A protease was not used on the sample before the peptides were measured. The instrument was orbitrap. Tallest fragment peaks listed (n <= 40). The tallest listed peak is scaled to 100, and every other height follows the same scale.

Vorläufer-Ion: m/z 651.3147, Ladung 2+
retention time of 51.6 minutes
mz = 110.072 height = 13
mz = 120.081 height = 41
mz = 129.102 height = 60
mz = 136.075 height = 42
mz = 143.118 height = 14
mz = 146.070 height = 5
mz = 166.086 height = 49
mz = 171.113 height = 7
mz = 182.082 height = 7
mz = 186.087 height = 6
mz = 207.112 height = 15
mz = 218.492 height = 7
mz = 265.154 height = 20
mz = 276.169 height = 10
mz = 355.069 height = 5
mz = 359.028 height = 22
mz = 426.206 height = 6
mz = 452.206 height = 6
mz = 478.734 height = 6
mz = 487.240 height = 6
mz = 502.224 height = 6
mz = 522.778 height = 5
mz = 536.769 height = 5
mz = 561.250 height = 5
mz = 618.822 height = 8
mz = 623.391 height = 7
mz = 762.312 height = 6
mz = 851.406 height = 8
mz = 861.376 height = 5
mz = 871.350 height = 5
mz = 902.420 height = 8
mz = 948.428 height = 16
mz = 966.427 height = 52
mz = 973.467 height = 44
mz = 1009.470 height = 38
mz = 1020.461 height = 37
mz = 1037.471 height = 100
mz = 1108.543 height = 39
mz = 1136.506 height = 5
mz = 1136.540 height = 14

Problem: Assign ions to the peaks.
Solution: y1+ at 166.086; y2+ at 265.154; b2+ at 276.169; b7+ at 851.406; b7++ at 426.206; b8+ at 966.427; b9+ at 1037.471; b10+ at 1136.540; b8-H2O+ at 948.428; b9-CH4SO+ at 973.467; a9+ at 1009.470; a10+ at 1108.543; int AV-CO at 143.118; int AV at 171.113; int NA at 186.087; immonium F at 120.081

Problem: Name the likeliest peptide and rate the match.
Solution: KFKDM(ox)NADAVF
Match confidence: near certain, 99%

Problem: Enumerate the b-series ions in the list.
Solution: b2, b7, b8, b9 and b10.